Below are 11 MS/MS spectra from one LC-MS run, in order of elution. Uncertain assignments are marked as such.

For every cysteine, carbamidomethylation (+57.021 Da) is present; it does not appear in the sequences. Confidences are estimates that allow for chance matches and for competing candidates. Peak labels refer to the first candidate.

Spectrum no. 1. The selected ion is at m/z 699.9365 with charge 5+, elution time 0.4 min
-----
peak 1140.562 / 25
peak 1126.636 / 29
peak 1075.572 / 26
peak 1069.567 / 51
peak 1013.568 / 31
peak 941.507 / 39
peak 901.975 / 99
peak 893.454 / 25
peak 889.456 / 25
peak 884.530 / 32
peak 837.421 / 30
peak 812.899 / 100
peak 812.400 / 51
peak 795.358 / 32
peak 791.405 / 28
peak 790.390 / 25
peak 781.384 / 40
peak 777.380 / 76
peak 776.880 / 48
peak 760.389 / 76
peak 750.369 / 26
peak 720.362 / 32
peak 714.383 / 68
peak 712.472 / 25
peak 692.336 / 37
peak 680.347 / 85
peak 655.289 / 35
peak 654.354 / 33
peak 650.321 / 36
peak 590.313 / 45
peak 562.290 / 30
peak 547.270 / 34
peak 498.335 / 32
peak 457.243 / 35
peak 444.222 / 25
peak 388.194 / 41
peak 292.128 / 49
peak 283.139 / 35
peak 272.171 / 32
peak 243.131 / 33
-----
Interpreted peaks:
547.270  y5
654.354  y12 2+
750.369  y20 3+
760.389  y14 2+
781.384  y7
Peptide call: AFQFVETHGEVCPANWTPDSPTIKPHPTDSK at M+2
Chance of being right: 55%
Lower-ranked matches: nothing close

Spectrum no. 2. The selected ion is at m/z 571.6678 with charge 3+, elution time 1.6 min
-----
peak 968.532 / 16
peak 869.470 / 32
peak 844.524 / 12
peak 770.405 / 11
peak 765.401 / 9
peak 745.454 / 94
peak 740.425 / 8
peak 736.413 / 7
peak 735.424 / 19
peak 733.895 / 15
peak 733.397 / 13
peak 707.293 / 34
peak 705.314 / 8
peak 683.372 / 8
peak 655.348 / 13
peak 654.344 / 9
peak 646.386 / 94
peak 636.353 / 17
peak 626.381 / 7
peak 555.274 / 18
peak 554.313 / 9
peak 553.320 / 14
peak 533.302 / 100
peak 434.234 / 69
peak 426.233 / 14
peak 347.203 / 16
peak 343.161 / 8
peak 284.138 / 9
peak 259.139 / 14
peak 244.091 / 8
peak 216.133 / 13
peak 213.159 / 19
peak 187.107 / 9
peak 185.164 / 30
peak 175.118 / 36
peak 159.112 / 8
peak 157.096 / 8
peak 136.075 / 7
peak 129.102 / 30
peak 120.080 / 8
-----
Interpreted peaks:
159.112  a2
175.118  y1
185.164  int. VI-CO
187.107  b2
213.159  int. VI
216.133  int. SK
244.091  int. NE
259.139  y2-NH3
343.161  int. NEV
347.203  y3
426.233  b8-H2O 2+
434.234  y4
533.302  y5
555.274  int. PTLNE
626.381  b6
646.386  y6
654.344  int. PTLNEV
740.425  b7
745.454  y7
844.524  y8
869.470  b8
968.532  b9
Peptide call: VSKPTLNEVVIVSATR
Chance of being right: 99%
Lower-ranked matches: nothing close
Intensity explained: 72%

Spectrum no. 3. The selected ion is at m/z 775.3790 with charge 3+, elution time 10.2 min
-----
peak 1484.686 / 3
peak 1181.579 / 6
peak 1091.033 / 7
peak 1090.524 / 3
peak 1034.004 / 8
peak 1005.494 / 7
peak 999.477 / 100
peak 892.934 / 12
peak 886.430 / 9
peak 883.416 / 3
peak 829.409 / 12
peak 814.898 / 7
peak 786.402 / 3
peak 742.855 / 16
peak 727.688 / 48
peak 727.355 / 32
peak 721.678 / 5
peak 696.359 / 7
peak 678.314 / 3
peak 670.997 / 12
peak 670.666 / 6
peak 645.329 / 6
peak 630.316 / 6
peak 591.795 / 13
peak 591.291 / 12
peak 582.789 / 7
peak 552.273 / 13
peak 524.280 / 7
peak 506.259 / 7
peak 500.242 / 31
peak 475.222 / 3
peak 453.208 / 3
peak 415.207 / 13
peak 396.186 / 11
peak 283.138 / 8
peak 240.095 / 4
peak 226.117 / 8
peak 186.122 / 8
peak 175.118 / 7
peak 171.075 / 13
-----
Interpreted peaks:
171.075  int. P[Oxidation]G
175.118  y1
186.122  int. KG
240.095  b3-H2O
415.207  y8 2+
475.222  y4
500.242  y10 2+
645.329  y6
727.355  y22 3+
727.688  y22 3+ iso1
742.855  y15 2+
829.409  y8
886.430  y9
999.477  y10
1005.494  y20 2+
1034.004  y21 2+
1090.524  y22 2+
1091.033  y22 2+ iso1
1484.686  y15
Peptide call: GSP[Oxidation]GP[Oxidation]QGVKGENGKP[Oxidation]GPSGLNGER
Chance of being right: 35%
Lower-ranked matches: nothing close

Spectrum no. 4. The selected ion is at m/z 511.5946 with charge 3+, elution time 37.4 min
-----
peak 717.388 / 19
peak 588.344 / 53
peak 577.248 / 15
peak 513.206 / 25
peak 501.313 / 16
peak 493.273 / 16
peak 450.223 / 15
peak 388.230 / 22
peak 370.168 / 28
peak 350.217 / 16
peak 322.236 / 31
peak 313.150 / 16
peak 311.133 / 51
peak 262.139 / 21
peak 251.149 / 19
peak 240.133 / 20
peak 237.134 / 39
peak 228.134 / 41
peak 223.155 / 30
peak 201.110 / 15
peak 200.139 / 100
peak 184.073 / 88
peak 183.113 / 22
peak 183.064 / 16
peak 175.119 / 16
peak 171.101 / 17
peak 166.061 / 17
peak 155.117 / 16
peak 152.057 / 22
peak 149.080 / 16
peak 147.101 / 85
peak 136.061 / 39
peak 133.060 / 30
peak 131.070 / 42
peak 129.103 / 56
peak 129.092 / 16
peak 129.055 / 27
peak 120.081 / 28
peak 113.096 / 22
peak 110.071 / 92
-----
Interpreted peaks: nothing assigned
Peptide call: no peptide assigned

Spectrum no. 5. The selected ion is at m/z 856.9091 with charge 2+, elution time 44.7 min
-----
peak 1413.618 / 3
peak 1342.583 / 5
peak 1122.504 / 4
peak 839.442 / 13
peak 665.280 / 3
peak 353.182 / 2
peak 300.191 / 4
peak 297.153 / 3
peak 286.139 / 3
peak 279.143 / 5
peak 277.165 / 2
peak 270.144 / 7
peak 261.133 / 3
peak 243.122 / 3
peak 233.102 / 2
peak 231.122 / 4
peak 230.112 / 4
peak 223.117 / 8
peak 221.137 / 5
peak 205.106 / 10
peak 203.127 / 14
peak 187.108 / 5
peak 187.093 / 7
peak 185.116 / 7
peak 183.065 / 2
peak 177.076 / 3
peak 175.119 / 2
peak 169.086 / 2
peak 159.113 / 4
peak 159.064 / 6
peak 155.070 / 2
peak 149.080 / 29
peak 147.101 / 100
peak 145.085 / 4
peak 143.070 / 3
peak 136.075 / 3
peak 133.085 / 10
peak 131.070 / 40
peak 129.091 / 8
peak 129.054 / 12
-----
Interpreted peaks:
136.075  Y immonium
159.113  a2
175.119  y1
187.108  b2
300.191  b3
665.280  y5
1122.504  y9
1342.583  y11
1413.618  y12
Peptide call: SVIAGYNT[Formyl]TLCCAVR
Chance of being right: 20%
Lower-ranked matches: SVIAGYNTT[Formyl]LCCAVR - 20%

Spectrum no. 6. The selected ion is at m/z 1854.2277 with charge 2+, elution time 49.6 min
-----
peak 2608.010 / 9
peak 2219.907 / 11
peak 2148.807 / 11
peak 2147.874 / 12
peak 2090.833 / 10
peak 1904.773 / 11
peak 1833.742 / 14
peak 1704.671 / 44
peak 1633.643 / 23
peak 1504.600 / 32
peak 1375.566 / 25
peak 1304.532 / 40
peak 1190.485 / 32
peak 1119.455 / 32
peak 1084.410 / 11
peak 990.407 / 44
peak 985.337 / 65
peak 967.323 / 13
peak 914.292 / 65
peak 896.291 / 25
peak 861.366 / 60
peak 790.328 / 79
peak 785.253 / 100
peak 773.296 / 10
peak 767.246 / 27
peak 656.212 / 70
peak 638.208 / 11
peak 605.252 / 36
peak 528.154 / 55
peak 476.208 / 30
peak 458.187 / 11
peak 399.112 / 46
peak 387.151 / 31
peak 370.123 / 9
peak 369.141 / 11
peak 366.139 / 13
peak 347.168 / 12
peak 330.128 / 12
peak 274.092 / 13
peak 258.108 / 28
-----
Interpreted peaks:
258.108  int. EQ
330.128  int. EEA
347.168  y3
369.141  int. EQE-H2O
387.151  int. EQE
399.112  b4-NH3
458.187  int. QEEA
476.208  y4
528.154  b5-NH3
605.252  y5
656.212  b6-NH3
773.296  y7-NH3
785.253  b7-NH3
790.328  y7
861.366  y8
914.292  b8-NH3
985.337  b9-NH3
990.407  y9
1084.410  b10-NH3
1119.455  y10
1190.485  y11
1304.532  y12
1375.566  y13
1504.600  y14
1633.643  y15
1704.671  y16
1833.742  y17
1904.773  y18
2090.833  y20
2147.874  y21
Peptide call: QDGDEQEEAVEEEAGGEAEAEEANAEEAGQEEDGR at M+1
Chance of being right: 70%
Lower-ranked matches: Q[Deamidated]DGDEQEEAVEEEAGGEAEAEEANAEEAGQEEDGR - 30%

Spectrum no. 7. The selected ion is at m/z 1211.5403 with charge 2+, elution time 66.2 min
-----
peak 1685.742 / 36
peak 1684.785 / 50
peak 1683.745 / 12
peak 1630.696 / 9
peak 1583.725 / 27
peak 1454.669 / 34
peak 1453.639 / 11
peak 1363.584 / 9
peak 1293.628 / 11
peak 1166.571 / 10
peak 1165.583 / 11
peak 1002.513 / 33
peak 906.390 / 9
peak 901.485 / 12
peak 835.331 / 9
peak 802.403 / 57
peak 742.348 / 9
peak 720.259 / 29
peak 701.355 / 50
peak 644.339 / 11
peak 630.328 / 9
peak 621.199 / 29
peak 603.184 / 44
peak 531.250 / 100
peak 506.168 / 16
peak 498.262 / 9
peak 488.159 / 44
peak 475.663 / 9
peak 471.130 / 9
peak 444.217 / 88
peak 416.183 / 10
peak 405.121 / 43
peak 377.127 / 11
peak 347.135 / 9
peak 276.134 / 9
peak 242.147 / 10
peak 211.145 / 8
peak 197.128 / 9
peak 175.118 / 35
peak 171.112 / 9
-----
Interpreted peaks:
171.112  int. GL
175.118  y1
405.121  b3-NH3
444.217  y4
506.168  b4-NH3
531.250  y5
621.199  b5-NH3
644.339  y6
701.355  y7
720.259  b6-NH3
802.403  y8
901.485  y9
1002.513  y10
1165.583  y11
1293.628  y12
1683.745  y15
Peptide call: CNFTDVTECQYTVTGLSPGDR at M+2
Chance of being right: 80%
Lower-ranked matches: CN[Deamidated]FTDVTECQYTVTGLSPGDR at M+1 - 15%

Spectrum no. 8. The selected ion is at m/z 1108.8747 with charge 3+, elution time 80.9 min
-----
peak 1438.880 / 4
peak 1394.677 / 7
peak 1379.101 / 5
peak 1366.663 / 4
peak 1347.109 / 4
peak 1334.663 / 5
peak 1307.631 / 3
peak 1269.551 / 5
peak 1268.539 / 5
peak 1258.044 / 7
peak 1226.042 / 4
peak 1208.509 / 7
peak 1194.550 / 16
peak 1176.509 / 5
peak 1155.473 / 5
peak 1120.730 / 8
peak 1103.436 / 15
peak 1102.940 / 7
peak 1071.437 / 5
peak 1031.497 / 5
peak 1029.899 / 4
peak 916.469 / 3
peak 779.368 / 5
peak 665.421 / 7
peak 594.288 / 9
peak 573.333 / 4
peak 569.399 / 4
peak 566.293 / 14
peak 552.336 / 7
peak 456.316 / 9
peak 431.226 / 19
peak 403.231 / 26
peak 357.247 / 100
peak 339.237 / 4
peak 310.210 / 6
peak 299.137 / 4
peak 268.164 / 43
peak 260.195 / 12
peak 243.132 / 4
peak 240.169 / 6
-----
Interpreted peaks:
240.169  a3
243.132  int. EI
260.195  y2
268.164  b3
310.210  int. PIV
339.237  y3-H2O
357.247  y3
403.231  a4
431.226  b4
456.316  y4
552.336  int. PIVLE
566.293  a5
569.399  y5
594.288  b5
665.421  int. PIVLEL
779.368  b7
1102.940  b19 2+
1103.436  b19 2+ iso1
1120.730  y10
1155.473  b10
Peptide call: PGLYYGQCSEICGSNHSFM[Oxidation]PIVLELVPLK
Chance of being right: 90%
Lower-ranked matches: nothing close
Intensity explained: 75%

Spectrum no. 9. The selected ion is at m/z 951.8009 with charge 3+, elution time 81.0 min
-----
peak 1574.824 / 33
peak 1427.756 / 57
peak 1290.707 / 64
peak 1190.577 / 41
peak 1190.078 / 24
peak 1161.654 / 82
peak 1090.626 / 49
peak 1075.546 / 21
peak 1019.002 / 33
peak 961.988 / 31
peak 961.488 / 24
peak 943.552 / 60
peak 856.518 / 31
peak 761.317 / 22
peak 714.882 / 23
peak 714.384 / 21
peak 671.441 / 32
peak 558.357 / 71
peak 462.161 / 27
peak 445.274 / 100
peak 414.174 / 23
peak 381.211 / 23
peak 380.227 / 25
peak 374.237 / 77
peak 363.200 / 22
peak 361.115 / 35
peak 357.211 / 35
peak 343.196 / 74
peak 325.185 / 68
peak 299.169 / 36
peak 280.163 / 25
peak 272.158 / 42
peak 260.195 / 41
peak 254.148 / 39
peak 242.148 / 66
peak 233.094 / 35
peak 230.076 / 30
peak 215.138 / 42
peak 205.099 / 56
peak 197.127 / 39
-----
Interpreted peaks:
197.127  int. LT-H2O
205.099  int. TM-CO
215.138  int. LT
230.076  int. ND
233.094  int. TM
242.148  b3
254.148  int. GLT-H2O
260.195  y2
272.158  int. GLT
299.169  int. GQI
325.185  b4-H2O
343.196  b4
357.211  y3-NH3
361.115  int. MND
374.237  y3
414.174  int. EFH
445.274  y4
462.161  int. TMND
558.357  y5
671.441  y6
714.384  y13 2+
714.882  y13 2+ iso1
856.518  y8
943.552  y9
961.488  y17 2+
961.988  y17 2+ iso1
1019.002  y18 2+
1075.546  y19 2+
1090.626  y10
1161.654  y11
1190.078  y21 2+
1190.577  y21 2+ iso1
1290.707  y12
1427.756  y13
1574.824  y14
Peptide call: AGLTMNDIDAFEFHEAFSGQILANLK at M+1
Chance of being right: 90%
Lower-ranked matches: AGLTMN[Deamidated]DIDAFEFHEAFSGQILANLK - 10%
Intensity explained: 93%

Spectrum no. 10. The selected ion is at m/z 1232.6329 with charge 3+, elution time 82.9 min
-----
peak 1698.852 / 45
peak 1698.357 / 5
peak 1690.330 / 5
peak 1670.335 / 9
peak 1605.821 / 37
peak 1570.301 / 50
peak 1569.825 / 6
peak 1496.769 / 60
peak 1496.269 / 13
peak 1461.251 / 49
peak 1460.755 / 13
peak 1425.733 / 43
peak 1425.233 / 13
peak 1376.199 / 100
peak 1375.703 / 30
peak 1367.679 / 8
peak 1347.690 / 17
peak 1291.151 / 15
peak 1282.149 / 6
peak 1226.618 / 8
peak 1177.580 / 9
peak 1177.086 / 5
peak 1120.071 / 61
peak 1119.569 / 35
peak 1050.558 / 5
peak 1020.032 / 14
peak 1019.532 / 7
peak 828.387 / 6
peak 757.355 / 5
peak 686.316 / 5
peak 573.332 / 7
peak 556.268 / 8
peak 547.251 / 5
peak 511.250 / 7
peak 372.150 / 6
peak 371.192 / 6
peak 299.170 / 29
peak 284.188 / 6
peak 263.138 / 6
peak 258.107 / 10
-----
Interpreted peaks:
258.107  int. EQ
299.170  b3
371.192  int. AIGE
556.268  b6
573.332  y5
686.316  b7-NH3
757.355  b8-NH3
828.387  b9-NH3
1019.532  y18 2+
1020.032  y18 2+ iso1
1119.569  y20 2+
1120.071  y20 2+ iso1
1177.086  y21 2+
1177.580  y21 2+ iso1
1226.618  y22 2+
1282.149  y23-H2O 2+
1291.151  y23 2+
1347.690  y24 2+
1367.679  y25-NH3 2+
1376.199  y25 2+
1425.733  y26 2+
1461.251  y27 2+
1496.769  y28 2+
1570.301  y29 2+
1605.821  y30 2+
1670.335  y31 2+
1690.330  y32-NH3 2+
1698.852  y32 2+
Peptide call: NAIGEAFAAVGLQ[Deamidated]VDAEAACAEQAPHFLLRPTSIR at M+1
Chance of being right: 85%
Lower-ranked matches: NAIGEAFAAVGLQVDAEAACAEQ[Deamidated]APHFLLRPTSIR at M+1 - 5%
Intensity explained: 85%

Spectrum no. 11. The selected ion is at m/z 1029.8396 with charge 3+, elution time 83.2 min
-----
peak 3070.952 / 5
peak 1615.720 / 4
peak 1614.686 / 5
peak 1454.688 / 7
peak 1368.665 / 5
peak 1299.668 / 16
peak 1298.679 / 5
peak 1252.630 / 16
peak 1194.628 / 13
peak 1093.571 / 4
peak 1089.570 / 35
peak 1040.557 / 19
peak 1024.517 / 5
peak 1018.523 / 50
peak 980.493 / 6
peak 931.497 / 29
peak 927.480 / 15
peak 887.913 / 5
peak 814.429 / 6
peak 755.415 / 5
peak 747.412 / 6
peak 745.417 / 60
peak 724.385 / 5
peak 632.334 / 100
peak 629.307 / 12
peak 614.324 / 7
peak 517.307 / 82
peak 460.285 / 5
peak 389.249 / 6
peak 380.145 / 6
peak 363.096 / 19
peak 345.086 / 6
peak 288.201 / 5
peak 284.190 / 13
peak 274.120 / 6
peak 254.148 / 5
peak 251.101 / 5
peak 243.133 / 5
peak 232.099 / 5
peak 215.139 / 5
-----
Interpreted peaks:
215.139  int. TI
243.133  int. EL
254.148  b3-H2O
274.120  int. LC
288.201  y2
345.086  int. CSD-H2O
363.096  int. CSD
389.249  y3
460.285  y4
517.307  y5
614.324  y6-H2O
629.307  b6
632.334  y6
724.385  b7-H2O
745.417  y7
927.480  b9
931.497  y8
1018.523  y9
1040.557  b10
1089.570  y10
1194.628  b12-H2O
1252.630  y11
1454.688  y13
Peptide call: LGTVEELANLATFLCSDYASWIN[Deamidated]GATIR at M+1
Chance of being right: 90%
Lower-ranked matches: nothing close
Intensity explained: 83%

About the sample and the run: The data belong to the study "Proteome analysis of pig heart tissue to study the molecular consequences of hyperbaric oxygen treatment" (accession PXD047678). In terms of species, the sample is from Sus scrofa domesticus. The digesting enzyme was trypsin. Acquisition details: instrument Q Exactive, fragmentation HCD.